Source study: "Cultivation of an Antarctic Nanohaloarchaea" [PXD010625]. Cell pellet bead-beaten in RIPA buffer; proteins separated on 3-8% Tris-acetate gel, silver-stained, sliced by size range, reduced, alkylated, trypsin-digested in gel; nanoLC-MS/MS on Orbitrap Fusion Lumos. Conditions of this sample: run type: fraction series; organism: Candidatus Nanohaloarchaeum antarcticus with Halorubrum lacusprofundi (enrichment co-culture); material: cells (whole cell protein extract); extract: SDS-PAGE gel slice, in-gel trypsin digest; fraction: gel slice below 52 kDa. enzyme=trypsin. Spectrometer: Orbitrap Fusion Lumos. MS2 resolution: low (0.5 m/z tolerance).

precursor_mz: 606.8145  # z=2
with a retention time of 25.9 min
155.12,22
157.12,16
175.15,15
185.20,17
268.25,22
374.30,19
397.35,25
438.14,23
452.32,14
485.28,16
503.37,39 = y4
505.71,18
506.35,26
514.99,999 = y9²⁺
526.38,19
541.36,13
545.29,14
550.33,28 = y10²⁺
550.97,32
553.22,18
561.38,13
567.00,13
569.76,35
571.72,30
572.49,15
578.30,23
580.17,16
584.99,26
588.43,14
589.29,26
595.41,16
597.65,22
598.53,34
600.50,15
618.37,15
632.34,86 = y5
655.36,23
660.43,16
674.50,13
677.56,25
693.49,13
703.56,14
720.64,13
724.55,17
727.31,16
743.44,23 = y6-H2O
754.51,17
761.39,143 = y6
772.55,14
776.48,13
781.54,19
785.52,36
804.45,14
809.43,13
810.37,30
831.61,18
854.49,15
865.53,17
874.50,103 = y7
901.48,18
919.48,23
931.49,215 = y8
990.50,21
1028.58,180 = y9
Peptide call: LAPGLEEEAQR, probability 99%
Modifications: none | Elemental formula: C51H85N15O19 | Mass error: -0.1 ppm | Share of listed intensity explained: 63% | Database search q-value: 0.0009 | Stretches of unproven order: E8-R11